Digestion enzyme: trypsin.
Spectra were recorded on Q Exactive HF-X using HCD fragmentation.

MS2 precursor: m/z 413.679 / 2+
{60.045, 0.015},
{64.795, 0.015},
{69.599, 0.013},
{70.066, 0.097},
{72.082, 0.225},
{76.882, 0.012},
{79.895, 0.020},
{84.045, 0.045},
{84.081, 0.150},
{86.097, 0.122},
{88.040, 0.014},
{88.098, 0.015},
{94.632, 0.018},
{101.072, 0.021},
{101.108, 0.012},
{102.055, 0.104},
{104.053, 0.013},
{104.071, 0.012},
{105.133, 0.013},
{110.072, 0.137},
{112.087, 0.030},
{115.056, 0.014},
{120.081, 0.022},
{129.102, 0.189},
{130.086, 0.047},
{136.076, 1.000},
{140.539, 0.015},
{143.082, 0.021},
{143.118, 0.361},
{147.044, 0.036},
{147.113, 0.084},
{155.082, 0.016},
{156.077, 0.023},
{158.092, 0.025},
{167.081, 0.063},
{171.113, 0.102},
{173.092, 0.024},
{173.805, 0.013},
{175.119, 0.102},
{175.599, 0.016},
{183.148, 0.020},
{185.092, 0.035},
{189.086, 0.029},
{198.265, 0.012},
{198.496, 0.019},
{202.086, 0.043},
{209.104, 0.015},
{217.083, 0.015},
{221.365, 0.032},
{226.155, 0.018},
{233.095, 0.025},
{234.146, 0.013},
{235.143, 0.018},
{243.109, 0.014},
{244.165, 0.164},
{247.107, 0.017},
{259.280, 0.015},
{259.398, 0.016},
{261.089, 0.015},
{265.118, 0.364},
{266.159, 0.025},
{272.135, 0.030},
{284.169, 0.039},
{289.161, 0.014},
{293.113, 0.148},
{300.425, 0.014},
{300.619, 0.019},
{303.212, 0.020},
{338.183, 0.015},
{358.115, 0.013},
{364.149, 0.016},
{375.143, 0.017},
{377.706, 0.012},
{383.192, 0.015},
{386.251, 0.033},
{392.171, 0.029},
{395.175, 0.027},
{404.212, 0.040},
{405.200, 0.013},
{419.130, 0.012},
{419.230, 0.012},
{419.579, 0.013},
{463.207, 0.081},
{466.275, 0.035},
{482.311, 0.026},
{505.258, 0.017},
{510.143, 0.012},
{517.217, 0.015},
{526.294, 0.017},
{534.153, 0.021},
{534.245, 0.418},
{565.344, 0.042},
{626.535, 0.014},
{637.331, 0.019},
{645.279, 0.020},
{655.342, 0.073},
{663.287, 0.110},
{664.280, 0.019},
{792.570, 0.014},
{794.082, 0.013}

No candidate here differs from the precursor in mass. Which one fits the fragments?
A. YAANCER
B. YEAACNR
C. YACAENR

B, which is YEAACNR. Series b and y, matched ions: 2 for A, 8 for B and 3 for C.

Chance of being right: 99%
Fragment ions:
| m/z | ion |
|---|---|
| 175.119 | y(1) |
| 289.161 | y(2) |
| 392.171 | y(3) |
| 463.207 | y(4) |
| 534.245 | y(5) |
| 663.287 | y(6) |
| 293.113 | b(2) |
| 364.149 | b(3) |
| 158.092 | y(1)-NH3 |
| 272.135 | y(2)-NH3 |
| 375.143 | y(3)-NH3 |
| 517.217 | y(5)-NH3 |
| 645.279 | y(6)-H2O |
| 265.118 | a(2) |
| 143.082 | internal AA |
| 84.045 | immonium E-H2O |
| 102.055 | immonium E |
| 112.087 | immonium R-NH3 |
| 136.076 | immonium Y |